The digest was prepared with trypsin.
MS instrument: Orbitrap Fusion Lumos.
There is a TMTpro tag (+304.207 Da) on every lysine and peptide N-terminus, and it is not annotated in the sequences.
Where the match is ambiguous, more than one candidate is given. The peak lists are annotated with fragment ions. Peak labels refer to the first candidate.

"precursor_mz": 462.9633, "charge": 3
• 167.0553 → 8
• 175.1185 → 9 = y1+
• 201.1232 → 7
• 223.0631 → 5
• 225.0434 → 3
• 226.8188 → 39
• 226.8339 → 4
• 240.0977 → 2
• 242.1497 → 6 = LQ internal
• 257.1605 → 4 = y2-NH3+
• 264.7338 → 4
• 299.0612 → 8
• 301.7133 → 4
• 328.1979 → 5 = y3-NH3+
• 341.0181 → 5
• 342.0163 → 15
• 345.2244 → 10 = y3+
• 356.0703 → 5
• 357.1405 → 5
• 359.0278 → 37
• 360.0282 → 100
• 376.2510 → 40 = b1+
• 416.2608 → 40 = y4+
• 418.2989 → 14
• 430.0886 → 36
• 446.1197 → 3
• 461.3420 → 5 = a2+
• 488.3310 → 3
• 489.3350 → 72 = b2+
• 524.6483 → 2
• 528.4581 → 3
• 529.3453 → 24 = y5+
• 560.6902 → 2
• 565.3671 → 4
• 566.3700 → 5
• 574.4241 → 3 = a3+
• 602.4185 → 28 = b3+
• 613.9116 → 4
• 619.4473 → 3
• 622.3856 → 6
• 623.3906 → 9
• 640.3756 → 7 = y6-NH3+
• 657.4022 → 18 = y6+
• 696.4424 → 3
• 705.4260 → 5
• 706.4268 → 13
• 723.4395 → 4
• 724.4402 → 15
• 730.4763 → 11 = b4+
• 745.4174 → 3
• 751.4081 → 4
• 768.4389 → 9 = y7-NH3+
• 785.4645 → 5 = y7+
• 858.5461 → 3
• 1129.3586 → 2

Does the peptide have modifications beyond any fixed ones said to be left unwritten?
No, nothing to report.

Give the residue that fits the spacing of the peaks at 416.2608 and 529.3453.
Between the peaks lies a gap of 113.0845, matching leucine or isoleucine (L/I), for which the residue mass is 113.0841.

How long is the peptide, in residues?
10 residues.

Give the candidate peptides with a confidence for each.
AILQQIAAVR
Confidence: 0.99
Runners-up: nothing close